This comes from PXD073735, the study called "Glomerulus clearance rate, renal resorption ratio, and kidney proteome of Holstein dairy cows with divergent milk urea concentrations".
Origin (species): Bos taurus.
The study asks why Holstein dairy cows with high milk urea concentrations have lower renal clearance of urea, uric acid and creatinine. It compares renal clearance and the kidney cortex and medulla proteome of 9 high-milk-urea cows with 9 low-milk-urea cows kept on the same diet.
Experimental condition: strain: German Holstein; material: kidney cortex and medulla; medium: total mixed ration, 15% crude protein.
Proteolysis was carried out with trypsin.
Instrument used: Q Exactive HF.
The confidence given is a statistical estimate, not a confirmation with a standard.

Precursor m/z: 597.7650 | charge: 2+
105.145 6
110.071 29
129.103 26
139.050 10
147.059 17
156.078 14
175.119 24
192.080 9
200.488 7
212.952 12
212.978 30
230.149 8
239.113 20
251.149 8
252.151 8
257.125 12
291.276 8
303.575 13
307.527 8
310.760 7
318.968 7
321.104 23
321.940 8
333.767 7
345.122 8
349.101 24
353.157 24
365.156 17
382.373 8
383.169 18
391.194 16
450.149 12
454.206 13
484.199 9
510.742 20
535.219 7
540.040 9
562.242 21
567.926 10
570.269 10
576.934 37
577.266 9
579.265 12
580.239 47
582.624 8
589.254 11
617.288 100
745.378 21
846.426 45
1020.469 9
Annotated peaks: 175.119 [y1]; 391.194 [y3]; 617.288 [y5]; 745.378 [y6]; 846.426 [y7]; 1020.469 [y8]; 510.742 [y8++]; 349.101 [b2]; 450.149 [b3]; 147.059 [a1]; 321.104 [a2]; 589.254 [precursor-NH3++]
ID: C[Propionamide]C[Propionamide]TKPESER
Probability: 0.99
Mods: propionamide on C1 and propionamide on C2
Molecular formula: C46H79N15O18S2
Mass error: -1.2 ppm
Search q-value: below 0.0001
Taxon: Bos taurus
Precursor neutral mass: 1193.515 Da
Order not shown by the fragments: P5-E6, S7-E8